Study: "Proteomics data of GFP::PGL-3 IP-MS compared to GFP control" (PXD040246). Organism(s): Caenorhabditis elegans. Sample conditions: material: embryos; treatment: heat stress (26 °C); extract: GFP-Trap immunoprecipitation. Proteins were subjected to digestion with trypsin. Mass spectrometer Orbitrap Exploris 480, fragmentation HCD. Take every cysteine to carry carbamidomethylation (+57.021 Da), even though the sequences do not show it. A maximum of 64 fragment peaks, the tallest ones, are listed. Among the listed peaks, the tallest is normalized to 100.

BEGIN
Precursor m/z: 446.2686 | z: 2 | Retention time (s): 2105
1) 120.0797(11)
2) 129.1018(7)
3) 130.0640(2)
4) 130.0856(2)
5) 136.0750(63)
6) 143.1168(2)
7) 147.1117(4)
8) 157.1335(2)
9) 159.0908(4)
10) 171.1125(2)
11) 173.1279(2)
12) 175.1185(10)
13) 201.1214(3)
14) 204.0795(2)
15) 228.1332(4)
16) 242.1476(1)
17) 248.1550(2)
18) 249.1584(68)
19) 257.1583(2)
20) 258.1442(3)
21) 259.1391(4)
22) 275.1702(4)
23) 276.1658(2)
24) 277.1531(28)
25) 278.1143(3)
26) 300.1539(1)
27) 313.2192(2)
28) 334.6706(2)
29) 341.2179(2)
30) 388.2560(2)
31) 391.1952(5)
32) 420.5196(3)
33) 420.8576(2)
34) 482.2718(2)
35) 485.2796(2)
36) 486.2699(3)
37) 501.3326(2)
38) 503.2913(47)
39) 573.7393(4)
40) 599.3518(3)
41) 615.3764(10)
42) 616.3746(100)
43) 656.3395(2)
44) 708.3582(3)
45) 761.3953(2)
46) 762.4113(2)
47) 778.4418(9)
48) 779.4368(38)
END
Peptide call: IYNLLQK (near certain, 99%)
Modified residues: none | Formula: C42H70N10O11 | Backbone bonds with an ion: 6 of 6 | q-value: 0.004 | Protein: mRNA-decapping enzyme 1 (dcap-1, Q9N363) | Position in protein: 122-128 | Neutral mass: 890.523 Da | Order not shown by the fragments: none
Assigned peaks:
| m/z | ion |
|---|---|
| 129.10 | y1-H2O+ |
| 130.09 | y1-NH3+ |
| 136.08 | imm(Y) |
| 147.11 | y1+ |
| 228.13 | NL internal |
| 242.15 | LQ internal |
| 249.16 | a2+ |
| 257.16 | y2-H2O+ |
| 258.14 | y2-NH3+ |
| 259.14 | b2-H2O+ |
| 275.17 | y2+ |
| 277.15 | b2+ |
| 278.11 | YN internal |
| 341.22 | NLL internal |
| 388.26 | y3+ |
| 391.20 | b3+ |
| 486.27 | b4-H2O+ |
| 501.33 | y4+ |
| 599.35 | b5-H2O+ |
| 615.38 | y5+ |
| 778.44 | y6+ |